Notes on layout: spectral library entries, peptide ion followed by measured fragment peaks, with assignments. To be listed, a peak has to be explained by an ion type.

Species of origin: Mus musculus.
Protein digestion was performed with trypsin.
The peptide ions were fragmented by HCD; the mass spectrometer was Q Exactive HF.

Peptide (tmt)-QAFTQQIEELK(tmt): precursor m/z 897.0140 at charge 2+
• 120.081/4 <immonium F>
• 212.103/2 <internal TQ-H2O>
• 219.113/4 <internal AF>
• 230.113/8 <internal TQ>
• 230.170/100 <whole tag>
• 243.134/2 <internal IE>
• 257.124/5 <internal QQ>
• 259.092/3 <internal EE>
• 330.233/25 <a1>
• 358.172/6 <internal TQQ>
• 358.228/60 <b1>
• 372.176/3 <internal IEE>
• 376.275/40 <y1>
• 401.270/12 <a2>
• 429.266/50 <b2>
• 489.360/31 <y2>
• 505.240/3 <internal FTQQ>
• 548.340/14 <a3>
• 576.335/31 <b3>
• 600.391/4 <y3-H2O>
• 618.403/16 <y3>
• 649.387/4 <a4>
• 659.371/5 <b4-H2O>
• 677.382/19 <b4>
• 729.433/5 <y4-H2O>
• 747.445/22 <y4>
• 777.448/5 <a5>
• 787.429/5 <b5-H2O>
• 805.441/17 <b5>
• 860.530/11 <y5>
• 905.505/8 <a6>
• 916.474/3 <b6-NH3>
• 933.500/24 <b6>
• 971.564/5 <y6-NH3>
• 988.587/6 <y6>
• 1018.588/2 <a7>
• 1046.585/7 <b7>
• 1098.633/2 <y7-H2O>
• 1099.619/3 <y7-NH3>
• 1116.648/3 <y7>
• 1175.625/8 <b8>
• 1217.693/6 <y8>
• 1304.667/8 <b9>
• 1364.759/3 <y9>
Estimated probability: 99%

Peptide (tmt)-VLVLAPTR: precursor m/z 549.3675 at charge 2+
• 157.109/4 <y1-H2O>
• 158.092/16 <y1-NH3>
• 171.113/11 <internal PT-CO>
• 175.119/45 <y1>
• 185.165/3 <internal LV-CO>
• 199.108/13 <internal PT>
• 213.160/5 <internal LV>
• 230.170/100 <whole tag>
• 259.140/11 <y2-NH3>
• 284.196/5 <internal VLA>
• 301.244/16 <a1>
• 329.238/27 <b1>
• 356.193/27 <y3-NH3>
• 373.220/6 <y3>
• 427.229/4 <y4-NH3>
• 442.323/29 <b2>
• 541.392/43 <b3>
• 557.340/6 <y5>
• 654.475/25 <b4>
• 725.512/15 <b5>
• 769.492/22 <y7>
Estimated probability: 99%

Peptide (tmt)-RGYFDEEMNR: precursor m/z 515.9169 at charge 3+
• 120.081/100 <immonium F>
• 136.076/39 <immonium Y>
• 158.092/14 <y1-NH3>
• 175.119/47 <y1>
• 193.639/9 <b1++>
• 217.082/6 <internal DE-CO>
• 230.170/30 <whole tag>
• 245.077/10 <internal DE>
• 259.092/6 <internal EE>
• 263.103/8 <internal FD>
• 272.135/21 <y2-NH3>
• 289.162/11 <y2>
• 374.119/5 <internal DEE>
• 403.175/8 <y3-NH3>
• 420.202/25 <y3>
• 426.266/31 <b2-NH3>
• 434.729/52 <b5++>
• 499.251/15 <b6++>
• 531.235/6 <y4-H2O>
• 549.245/23 <y4>
• 563.772/10 <b7++>
• 589.330/44 <b3-NH3>
• 660.278/10 <y5-H2O>
• 678.287/29 <y5>
• 736.398/8 <b4-NH3>
• 793.315/21 <y6>
• 851.426/13 <b5-NH3>
• 868.452/9 <b5>
• 940.381/6 <y7>
• 1160.466/5 <y9>
Estimated probability: 99%

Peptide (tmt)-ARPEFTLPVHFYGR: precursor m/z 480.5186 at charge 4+
• 120.081/69 <immonium F>
• 136.076/48 <immonium Y>
• 158.092/35 <y1-NH3>
• 175.119/41 <y1>
• 215.114/22 <y2-NH3>
• 230.171/17 <whole tag>
• 232.141/17 <y2>
• 237.135/4 <internal VH>
• 257.140/37 <internal HF-CO>
• 285.135/35 <internal HF>
• 378.177/9 <y3-NH3>
• 395.204/58 <y3>
• 440.282/21 <b2-NH3>
• 457.260/5 <b6-H2O++>
• 466.264/26 <b6++>
• 513.802/6 <b7-H2O++>
• 522.806/18 <b7++>
• 525.245/8 <y4-NH3>
• 542.272/100 <y4>
• 571.332/5 <b8++>
• 666.378/10 <b4-NH3>
• 679.331/35 <y5>
• 830.469/8 <b5>
• 875.455/6 <y7>
• 903.526/8 <a6>
• 931.522/29 <b6>
• 1016.608/26 <a7>
• 1044.602/19 <b7>
Estimated probability: 99%